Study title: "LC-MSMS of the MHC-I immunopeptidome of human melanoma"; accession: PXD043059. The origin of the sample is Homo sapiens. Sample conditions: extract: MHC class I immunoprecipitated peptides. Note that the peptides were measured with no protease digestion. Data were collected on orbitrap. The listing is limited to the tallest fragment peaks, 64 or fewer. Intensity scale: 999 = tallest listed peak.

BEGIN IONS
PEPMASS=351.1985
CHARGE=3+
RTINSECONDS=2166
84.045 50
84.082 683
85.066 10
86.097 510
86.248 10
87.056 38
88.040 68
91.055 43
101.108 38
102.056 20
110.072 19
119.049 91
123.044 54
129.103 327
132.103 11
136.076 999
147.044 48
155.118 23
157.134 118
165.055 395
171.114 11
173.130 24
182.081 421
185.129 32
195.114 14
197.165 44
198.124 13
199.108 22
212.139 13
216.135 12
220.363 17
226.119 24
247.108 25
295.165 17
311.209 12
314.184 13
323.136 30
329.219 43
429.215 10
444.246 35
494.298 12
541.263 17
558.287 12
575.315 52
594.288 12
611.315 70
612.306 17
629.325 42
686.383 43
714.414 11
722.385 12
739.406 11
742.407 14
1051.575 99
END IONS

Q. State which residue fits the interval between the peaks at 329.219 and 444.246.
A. The spacing of 115.027 matches aspartate (D), whose residue mass is 115.027.

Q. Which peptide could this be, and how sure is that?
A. KSIDNKALY
Reliability: 0.99

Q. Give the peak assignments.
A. 136.076 = imm. Y, 84.082 = imm. K-NH3, 86.097 = imm. L/I, 182.081 = y1, 157.134 = internal AL-CO, 1051.575 = precursor, 88.040 = imm. D, 686.383 = b6, 329.219 = b3, 87.056 = imm. N, 101.108 = a1, 444.246 = b4, 185.129 = internal AL, 199.108 = b2-NH3, 295.165 = y2, 541.263 = b5-NH3, 314.184 = internal NKA, 198.124 = b2-H2O, 216.135 = b2, 558.287 = b5, 494.298 = y4, 311.209 = b3-H2O, 739.406 = b7-H2O

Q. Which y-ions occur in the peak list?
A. y1, y2 and y4.

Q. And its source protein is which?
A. Polyadenylate-binding protein 1 (PABPC1, P11940), residues 108 to 116; number of other genes with the same peptide: 1.

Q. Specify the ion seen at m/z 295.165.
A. The ion observed at m/z 295.165 is y2. It represents the last 2 residues (LY), charge 1+.